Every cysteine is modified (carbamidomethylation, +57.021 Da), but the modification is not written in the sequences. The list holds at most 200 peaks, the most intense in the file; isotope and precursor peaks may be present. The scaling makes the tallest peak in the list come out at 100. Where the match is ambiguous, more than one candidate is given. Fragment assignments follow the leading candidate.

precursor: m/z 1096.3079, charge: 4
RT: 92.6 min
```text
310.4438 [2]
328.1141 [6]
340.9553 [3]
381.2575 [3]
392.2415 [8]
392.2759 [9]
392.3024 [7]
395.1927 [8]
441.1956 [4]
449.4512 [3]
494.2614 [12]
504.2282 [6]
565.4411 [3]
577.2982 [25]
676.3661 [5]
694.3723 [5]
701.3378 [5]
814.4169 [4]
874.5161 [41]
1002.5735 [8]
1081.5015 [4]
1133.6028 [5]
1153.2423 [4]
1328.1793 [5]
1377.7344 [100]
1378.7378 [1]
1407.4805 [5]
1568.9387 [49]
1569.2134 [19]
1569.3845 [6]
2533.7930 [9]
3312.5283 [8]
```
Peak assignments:
internal PDD: 328.1141
internal PPAE: 395.1927
internal PDDI: 441.1956
internal PPAEV: 494.2614
internal PFMQ: 504.2282
b6: 701.3378
b7: 814.4169
y7: 874.5161
y8: 1002.5735
y9: 1133.6028
y11: 1377.7344
y11 13C: 1378.7378
Candidate: MMEPVIIATEADEITPDDIINPPAEVTVPFMQPYIVQVR (tentative, 60%)
Observed mass: 4381.202 Da

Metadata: Biological source: Schistosoma mansoni. Cleavage enzyme: trypsin.